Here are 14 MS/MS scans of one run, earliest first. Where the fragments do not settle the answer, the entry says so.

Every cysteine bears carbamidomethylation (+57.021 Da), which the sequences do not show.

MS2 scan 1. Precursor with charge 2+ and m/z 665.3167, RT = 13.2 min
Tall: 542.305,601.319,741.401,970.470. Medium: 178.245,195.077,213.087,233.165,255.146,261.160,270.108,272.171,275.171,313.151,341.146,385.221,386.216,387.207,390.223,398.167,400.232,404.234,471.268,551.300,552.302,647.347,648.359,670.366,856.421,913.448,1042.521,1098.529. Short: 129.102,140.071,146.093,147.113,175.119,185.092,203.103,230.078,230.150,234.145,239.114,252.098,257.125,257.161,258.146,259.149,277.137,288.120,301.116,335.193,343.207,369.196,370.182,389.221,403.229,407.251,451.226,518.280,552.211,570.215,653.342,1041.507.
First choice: ETGAGGDAQAAGAPR at M+1 0.99
Cleavages seen: 13 of 14
Precursor neutral mass: 1328.619 Da (M+1 peak)
Fragment annotation:
* 175.119 = y1
* 272.171 = y2
* 343.207 = y3
* 400.232 = y4
* 471.268 = y5
* 542.305 = y6
* 670.366 = y7
* 741.401 = y8
* 856.421 = y9
* 913.448 = y10
* 970.470 = y11
* 1041.507 = y12
* 1098.529 = y13
* 288.120 = b3
* 255.146 = y2-NH3
* 653.342 = y7-NH3
* 213.087 = b2-H2O
* 270.108 = b3-H2O
* 341.146 = b4-H2O
* 398.167 = b5-H2O
* 570.215 = b7-H2O
* 203.103 = a2
* 230.078 = internal GGD
* 301.116 = internal AGGD

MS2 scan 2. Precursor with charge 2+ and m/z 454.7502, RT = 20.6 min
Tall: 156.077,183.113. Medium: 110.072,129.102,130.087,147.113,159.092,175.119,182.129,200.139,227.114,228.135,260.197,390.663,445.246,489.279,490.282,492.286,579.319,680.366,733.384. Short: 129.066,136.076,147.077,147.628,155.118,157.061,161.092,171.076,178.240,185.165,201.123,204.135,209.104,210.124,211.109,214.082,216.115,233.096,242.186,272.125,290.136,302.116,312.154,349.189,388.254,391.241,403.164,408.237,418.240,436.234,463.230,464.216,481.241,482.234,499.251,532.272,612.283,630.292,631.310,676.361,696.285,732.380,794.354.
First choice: QVTSTMLK at M+1 0.99
Cleavages seen: 6 of 7
Precursor neutral mass: 907.486 Da (M+1 peak)
Fragment annotation:
* 147.113 = y1
* 260.197 = y2
* 391.241 = y3
* 492.286 = y4
* 579.319 = y5
* 680.366 = y6
* 228.135 = b2
* 129.102 = y1-H2O
* 130.087 = y1-NH3
* 242.186 = y2-H2O
* 210.124 = b2-H2O
* 211.109 = b2-NH3
* 312.154 = b3-NH3
* 499.251 = b5-H2O
* 630.292 = b6-H2O
* 200.139 = a2
* 445.246 = parent-H2O^2+
* 272.125 = internal TST-H2O
* 290.136 = internal TST

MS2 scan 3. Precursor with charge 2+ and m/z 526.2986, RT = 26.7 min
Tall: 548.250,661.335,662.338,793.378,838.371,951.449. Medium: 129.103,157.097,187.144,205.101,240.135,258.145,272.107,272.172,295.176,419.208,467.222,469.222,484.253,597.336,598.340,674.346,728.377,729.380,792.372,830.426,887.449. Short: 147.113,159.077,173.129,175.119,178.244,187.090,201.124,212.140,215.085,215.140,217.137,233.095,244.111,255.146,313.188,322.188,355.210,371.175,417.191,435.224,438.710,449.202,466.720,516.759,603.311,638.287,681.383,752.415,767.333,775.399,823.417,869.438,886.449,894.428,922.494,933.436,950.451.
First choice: KVDYAVLDK at M+1 0.40; alternatively KVYPSTSIR at M+1 0.05
The fragments do not clearly separate these candidates.
Precursor neutral mass: 1050.583 Da (M+1 peak)
Fragment annotation under the best match:
* 147.113 = y1
* 823.417 = y7
* 922.494 = y8
* 129.103 = y1-H2O
* 886.449 = b8-H2O
* 887.449 = b8-NH3

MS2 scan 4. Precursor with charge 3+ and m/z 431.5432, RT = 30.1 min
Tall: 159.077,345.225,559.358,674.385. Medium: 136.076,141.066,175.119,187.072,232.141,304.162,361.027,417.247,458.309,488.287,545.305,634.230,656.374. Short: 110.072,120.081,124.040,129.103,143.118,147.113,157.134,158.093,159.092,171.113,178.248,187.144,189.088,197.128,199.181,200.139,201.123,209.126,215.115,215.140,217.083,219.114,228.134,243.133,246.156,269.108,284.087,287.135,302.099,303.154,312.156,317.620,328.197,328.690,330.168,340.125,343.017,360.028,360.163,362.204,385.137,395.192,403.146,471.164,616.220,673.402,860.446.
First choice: YMHSDIGAIER at M+1 0.99
Cleavages seen: 7 of 10
Precursor neutral mass: 1291.608 Da (M+1 peak)
Fragment annotation:
* 175.119 = y1
* 304.162 = y2
* 417.247 = y3
* 209.126 = y3^2+
* 488.287 = y4
* 545.305 = y5
* 860.446 = y8
* 634.230 = b5
* 317.620 = b5^2+
* 158.093 = y1-NH3
* 287.135 = y2-NH3
* 616.220 = b5-H2O
* 340.125 = internal HSD
* 471.164 = internal MHSD
* 110.072 = imm. H
* 136.076 = imm. Y

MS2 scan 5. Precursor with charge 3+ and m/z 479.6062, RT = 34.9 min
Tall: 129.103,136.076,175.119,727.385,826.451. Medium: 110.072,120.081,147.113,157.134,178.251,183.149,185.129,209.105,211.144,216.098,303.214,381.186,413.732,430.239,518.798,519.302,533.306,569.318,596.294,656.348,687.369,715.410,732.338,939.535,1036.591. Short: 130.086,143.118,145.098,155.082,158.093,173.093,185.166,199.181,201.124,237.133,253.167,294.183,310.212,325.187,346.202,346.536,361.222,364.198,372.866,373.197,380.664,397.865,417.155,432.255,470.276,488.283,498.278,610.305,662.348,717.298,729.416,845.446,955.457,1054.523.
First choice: LATNPLVASAHVSR at M+1 0.98
Cleavages seen: 10 of 13
Precursor neutral mass: 1435.797 Da (M+1 peak)
Fragment annotation:
* 175.119 = y1
* 361.222 = y3
* 498.278 = y4
* 569.318 = y5
* 656.348 = y6
* 727.385 = y7
* 364.198 = y7^2+
* 826.451 = y8
* 413.732 = y8^2+
* 939.535 = y9
* 470.276 = y9^2+
* 1036.591 = y10
* 518.798 = y10^2+
* 185.129 = b2
* 158.093 = y1-NH3
* 157.134 = a2
* 145.098 = internal AT-CO
* 155.082 = internal AT-H2O
* 173.093 = internal AT
* 183.149 = internal PL-CO
* 209.105 = internal AH
* 211.144 = internal PL
* 216.098 = internal TN
* 237.133 = internal HV
* 310.212 = internal PLV
* 325.187 = internal NPL
* 110.072 = imm. H
* 519.302 = y10^2+ M+1

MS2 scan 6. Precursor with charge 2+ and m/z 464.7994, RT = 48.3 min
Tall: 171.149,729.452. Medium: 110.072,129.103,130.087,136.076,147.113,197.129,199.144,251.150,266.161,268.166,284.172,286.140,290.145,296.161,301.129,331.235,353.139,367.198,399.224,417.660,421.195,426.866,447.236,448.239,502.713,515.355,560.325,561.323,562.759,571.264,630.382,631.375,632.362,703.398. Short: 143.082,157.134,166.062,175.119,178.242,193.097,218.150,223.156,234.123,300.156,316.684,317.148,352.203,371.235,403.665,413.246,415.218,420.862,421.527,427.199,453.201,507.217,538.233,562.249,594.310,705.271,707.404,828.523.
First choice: VVVDAILAK at M+1 0.99
Cleavages seen: 7 of 8
Precursor neutral mass: 927.584 Da (M+1 peak)
Fragment annotation:
* 147.113 = y1
* 218.150 = y2
* 331.235 = y3
* 515.355 = y5
* 630.382 = y6
* 729.452 = y7
* 828.523 = y8
* 199.144 = b2
* 129.103 = y1-H2O
* 130.087 = y1-NH3
* 171.149 = a2
* 286.140 = internal VDA
* 300.156 = internal DAI
* 399.224 = internal VDAI

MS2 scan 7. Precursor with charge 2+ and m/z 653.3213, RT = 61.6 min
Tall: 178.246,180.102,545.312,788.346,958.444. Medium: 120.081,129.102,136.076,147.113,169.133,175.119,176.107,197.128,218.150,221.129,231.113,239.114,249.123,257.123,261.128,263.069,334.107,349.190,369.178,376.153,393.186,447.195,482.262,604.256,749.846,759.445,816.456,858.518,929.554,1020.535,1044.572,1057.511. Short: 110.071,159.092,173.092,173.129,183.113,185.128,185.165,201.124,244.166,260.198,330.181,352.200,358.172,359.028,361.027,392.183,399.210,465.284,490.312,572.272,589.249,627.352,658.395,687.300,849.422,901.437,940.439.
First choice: FTVGITDDVTHT 0.99
Cleavages seen: 8 of 11
Precursor neutral mass: 1304.628 Da
Cleavage: one end was not made by the enzyme
Fragment annotation:
* 257.123 = y2
* 358.172 = y3
* 572.272 = y5
* 687.300 = y6
* 788.346 = y7
* 901.437 = y8
* 958.444 = y9
* 1057.511 = y10
* 249.123 = b2
* 239.114 = y2-H2O
* 940.439 = y9-H2O
* 231.113 = b2-H2O
* 330.181 = b3-H2O
* 221.129 = a2
* 110.071 = imm. H
* 120.081 = imm. F

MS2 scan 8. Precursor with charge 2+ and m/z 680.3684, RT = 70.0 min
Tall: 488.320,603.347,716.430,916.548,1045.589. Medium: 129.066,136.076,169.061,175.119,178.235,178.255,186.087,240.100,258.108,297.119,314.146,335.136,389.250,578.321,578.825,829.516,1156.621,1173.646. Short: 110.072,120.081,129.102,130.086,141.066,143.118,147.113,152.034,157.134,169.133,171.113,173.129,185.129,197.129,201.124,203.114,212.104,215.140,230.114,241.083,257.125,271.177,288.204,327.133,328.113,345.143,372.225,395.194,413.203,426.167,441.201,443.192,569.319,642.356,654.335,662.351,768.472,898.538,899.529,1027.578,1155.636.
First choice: GQQESLLDVTIR at M+1 0.99
Cleavages seen: 10 of 11
Precursor neutral mass: 1358.722 Da (M+1 peak)
Fragment annotation:
* 175.119 = y1
* 288.204 = y2
* 389.250 = y3
* 488.320 = y4
* 603.347 = y5
* 716.430 = y6
* 829.516 = y7
* 916.548 = y8
* 1045.589 = y9
* 1173.646 = y10
* 186.087 = b2
* 314.146 = b3
* 443.192 = b4
* 271.177 = y2-NH3
* 372.225 = y3-NH3
* 898.538 = y8-H2O
* 899.529 = y8-NH3
* 1027.578 = y9-H2O
* 1155.636 = y10-H2O
* 1156.621 = y10-NH3
* 578.321 = y10-H2O^2+
* 642.356 = y11-H2O^2+
* 169.061 = b2-NH3
* 297.119 = b3-NH3
* 426.167 = b4-NH3
* 173.129 = internal SL-CO
* 197.129 = internal TI-H2O
* 201.124 = internal SL
* 215.140 = internal TI
* 230.114 = internal QE-CO
* 240.100 = internal QE-H2O
* 257.125 = internal QQ
* 258.108 = internal QE
* 327.133 = internal QES-H2O
* 345.143 = internal QES
* 578.825 = y10-H2O^2+ M+1

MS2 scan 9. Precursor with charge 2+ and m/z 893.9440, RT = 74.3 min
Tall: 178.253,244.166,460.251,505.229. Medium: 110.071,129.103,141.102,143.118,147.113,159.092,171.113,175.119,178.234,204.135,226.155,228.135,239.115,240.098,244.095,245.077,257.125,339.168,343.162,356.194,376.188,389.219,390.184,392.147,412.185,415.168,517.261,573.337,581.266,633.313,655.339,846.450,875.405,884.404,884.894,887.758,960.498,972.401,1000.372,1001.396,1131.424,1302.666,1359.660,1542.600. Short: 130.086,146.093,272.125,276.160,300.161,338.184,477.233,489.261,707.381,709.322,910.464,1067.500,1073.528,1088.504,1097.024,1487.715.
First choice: QQVQDQVNSWLAGQGK at M+1 0.85
Cleavages seen: 9 of 15
Precursor neutral mass: 1785.873 Da (M+1 peak)
Fragment annotation:
* 147.113 = y1
* 204.135 = y2
* 389.219 = y4
* 460.251 = y5
* 573.337 = y6
* 846.450 = y8
* 960.498 = y9
* 257.125 = b2
* 356.194 = b3
* 129.103 = y1-H2O
* 130.086 = y1-NH3
* 239.115 = b2-H2O
* 240.098 = b2-NH3
* 338.184 = b3-H2O
* 339.168 = b3-NH3
* 581.266 = b5-H2O
* 709.322 = b6-H2O
* 343.162 = internal VQD
* 159.092 = imm. W

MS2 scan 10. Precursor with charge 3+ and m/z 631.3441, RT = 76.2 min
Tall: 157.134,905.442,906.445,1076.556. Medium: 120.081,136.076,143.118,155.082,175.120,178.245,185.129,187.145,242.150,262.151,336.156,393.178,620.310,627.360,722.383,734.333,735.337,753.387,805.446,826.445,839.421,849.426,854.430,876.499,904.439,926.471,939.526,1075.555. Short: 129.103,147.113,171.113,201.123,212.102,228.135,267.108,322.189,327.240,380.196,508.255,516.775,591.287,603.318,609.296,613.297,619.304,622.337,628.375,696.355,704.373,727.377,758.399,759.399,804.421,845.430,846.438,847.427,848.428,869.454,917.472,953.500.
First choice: AHIPVLAEAAASMGGPQIR at M+3 0.65
Precursor neutral mass: 1891.010 Da (M+3 peak)
Fragment annotation:
* 175.120 = y1
* 627.360 = y6
* 758.399 = y7
* 845.430 = y8
* 322.189 = b3
* 727.377 = y15-NH3^2+
* 759.399 = y7 M+1
* 846.438 = y8 M+1

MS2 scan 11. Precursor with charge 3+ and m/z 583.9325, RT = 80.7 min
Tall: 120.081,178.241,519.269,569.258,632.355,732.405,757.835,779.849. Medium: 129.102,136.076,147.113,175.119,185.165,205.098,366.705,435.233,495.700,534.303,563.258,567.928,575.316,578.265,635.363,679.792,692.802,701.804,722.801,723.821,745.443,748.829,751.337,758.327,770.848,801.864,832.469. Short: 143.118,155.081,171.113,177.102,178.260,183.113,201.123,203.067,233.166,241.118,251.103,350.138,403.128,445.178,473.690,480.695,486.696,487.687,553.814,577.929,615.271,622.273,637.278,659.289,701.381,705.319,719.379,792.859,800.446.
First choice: FGVEVEMSTPTVPYR and a calcium ion in place of two protons (+37.947 Da), position not fixed by the fragments 0.90
Precursor neutral mass: 1748.776 Da
Fragment annotation:
* 175.119 = y1
* 435.233 = y3
* 534.303 = y4
* 635.363 = y5
* 732.405 = y6
* 366.705 = y6^2+
* 659.289 = y11^2+
* 723.821 = y12^2+
* 801.864 = y14^2+
* 205.098 = b2
* 792.859 = y14-H2O^2+
* 177.102 = a2
* 577.929 = parent-H2O^3+
* 578.265 = parent-NH3^3+
* 120.081 = imm. F
* 136.076 = imm. Y

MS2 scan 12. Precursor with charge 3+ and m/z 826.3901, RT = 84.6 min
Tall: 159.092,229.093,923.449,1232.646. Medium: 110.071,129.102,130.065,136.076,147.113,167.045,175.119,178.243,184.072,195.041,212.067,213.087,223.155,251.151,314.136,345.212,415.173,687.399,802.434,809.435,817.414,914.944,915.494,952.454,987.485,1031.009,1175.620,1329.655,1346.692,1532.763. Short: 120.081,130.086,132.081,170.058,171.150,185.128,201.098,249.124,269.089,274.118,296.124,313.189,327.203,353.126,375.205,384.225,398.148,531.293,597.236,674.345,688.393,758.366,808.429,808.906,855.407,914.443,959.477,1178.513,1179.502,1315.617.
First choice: NNWSGAPDTWNGPYLDRWPTK at M+2 0.99
Cleavages seen: 15 of 20
Source protein: N-terminal methylation protein (Moth_1551, Q2RI79)
Location: 87-107
Precursor neutral mass: 2476.148 Da (M+2 peak)
Fragment annotation:
* 147.113 = y1
* 345.212 = y3
* 531.293 = y4
* 687.399 = y5
* 802.434 = y6
* 915.494 = y7
* 1175.620 = y9
* 1232.646 = y10
* 1346.692 = y11
* 1532.763 = y12
* 817.414 = y13^2+
* 923.449 = y15^2+
* 987.485 = y17^2+
* 1031.009 = y18^2+
* 229.093 = b2
* 415.173 = b3
* 129.102 = y1-H2O
* 130.086 = y1-NH3
* 327.203 = y3-H2O
* 1329.655 = y11-NH3
* 758.366 = y12-NH3^2+
* 808.906 = y13-NH3^2+
* 914.443 = y15-H2O^2+
* 914.944 = y15-NH3^2+
* 212.067 = b2-NH3
* 398.148 = b3-NH3
* 201.098 = a2
* 213.087 = internal PD
* 274.118 = internal WS
* 296.124 = internal PDT-H2O
* 314.136 = internal PDT
* 136.076 = imm. Y
* 159.092 = imm. W

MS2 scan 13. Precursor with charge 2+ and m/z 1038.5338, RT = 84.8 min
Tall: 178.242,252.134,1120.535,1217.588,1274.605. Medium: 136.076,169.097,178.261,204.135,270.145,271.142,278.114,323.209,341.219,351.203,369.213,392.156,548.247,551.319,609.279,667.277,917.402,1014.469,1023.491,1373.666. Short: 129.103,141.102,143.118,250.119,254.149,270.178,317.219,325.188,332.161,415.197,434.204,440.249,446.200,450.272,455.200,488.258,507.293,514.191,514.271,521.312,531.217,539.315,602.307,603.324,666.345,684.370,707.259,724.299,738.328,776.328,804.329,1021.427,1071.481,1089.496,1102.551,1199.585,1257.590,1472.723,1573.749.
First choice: AVYPATVVGPPPMEDAYLGK at M+1 0.99
Cleavages seen: 10 of 19
Precursor neutral mass: 2075.053 Da (M+1 peak)
Fragment annotation:
* 204.135 = y2
* 317.219 = y3
* 551.319 = y5
* 666.345 = y6
* 1023.491 = y9
* 1120.535 = y10
* 1217.588 = y11
* 1274.605 = y12
* 1373.666 = y13
* 1472.723 = y14
* 603.324 = b6
* 129.103 = y1-H2O
* 1199.585 = y11-H2O
* 1257.590 = y12-NH3
* 684.370 = b7-H2O
* 143.118 = a2
* 252.134 = internal GPP
* 254.149 = internal VGP
* 270.145 = internal PAT
* 332.161 = internal YPA
* 351.203 = internal VGPP
* 369.213 = internal PATV
* 455.200 = internal PPME
* 667.277 = internal PPPMED
* 136.076 = imm. Y

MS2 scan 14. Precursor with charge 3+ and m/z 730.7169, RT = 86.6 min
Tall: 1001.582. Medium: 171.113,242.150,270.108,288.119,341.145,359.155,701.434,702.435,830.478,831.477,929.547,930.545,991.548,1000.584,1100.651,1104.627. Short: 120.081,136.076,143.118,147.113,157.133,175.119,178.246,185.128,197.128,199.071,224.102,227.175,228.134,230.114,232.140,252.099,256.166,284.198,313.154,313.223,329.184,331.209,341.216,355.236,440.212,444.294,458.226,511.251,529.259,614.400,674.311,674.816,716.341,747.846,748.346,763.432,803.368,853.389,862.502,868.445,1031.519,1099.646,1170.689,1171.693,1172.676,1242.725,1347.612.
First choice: LGAVLLQFPYSFHNNQANR at M+1 0.90
Cleavages seen: 8 of 18
Precursor neutral mass: 2189.129 Da (M+1 peak)
Fragment annotation:
* 175.119 = y1
* 716.341 = y6
* 853.389 = y7
* 1347.612 = y11
* 674.311 = y11^2+
* 747.846 = y12^2+
* 171.113 = b2
* 242.150 = b3
* 341.216 = b4
* 803.368 = y13-NH3^2+
* 143.118 = a2
* 313.223 = a4
* 120.081 = imm. F
* 136.076 = imm. Y
* 674.816 = y11^2+ M+1
* 748.346 = y12^2+ M+1

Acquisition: The biological source of the sample is Moorella thermoacetica ATCC 39073. Recorded for this sample: strain: ATCC 39073. Protein digestion was performed with trypsin. Acquired on Orbitrap Fusion Lumos with HCD.